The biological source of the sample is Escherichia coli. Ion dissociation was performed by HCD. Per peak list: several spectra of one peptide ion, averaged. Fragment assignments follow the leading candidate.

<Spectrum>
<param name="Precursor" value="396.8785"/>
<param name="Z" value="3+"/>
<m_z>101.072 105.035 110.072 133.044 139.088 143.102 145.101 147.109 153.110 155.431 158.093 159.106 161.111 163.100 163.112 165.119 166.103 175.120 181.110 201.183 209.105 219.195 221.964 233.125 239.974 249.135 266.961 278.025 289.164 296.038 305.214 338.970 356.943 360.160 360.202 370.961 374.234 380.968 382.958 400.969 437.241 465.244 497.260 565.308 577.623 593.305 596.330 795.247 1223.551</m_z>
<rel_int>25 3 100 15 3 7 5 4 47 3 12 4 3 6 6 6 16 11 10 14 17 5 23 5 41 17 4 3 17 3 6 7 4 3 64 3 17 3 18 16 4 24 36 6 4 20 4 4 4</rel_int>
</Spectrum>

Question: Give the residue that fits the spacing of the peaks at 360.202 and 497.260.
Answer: The residue matching the gap of 137.058 is histidine (H), residue mass 137.059.

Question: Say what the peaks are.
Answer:
- Imm-H, 110.07
- y4, 360.20
- y5, 497.26
- Imm-Q, 101.07
- b1, 465.24
- b2, 593.31
- y5++, 249.14
- internal HA, 209.11
- y3, 289.16
- Imm-C(cam), 133.04
- y1-NH3, 158.09
- y1, 175.12
- internal HA-CO, 181.11
- intact tag, 305.21
- a2, 565.31
- y6, 596.33

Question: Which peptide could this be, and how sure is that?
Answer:
1. [iTRAQ8plex]-C[Carbamidomethyl]QVHAGGR [secure]

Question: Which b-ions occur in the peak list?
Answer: b1 and b2.

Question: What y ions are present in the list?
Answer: y1, y3, y4, y5 and y6.

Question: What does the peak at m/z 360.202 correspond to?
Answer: The peak at m/z 360.202 is assigned to y4, which represents the last 4 residues (AGGR), charge 1+.

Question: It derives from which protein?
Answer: Succinate--CoA ligase [ADP-forming] subunit beta (sucC, P0A836), residues 47 to 54.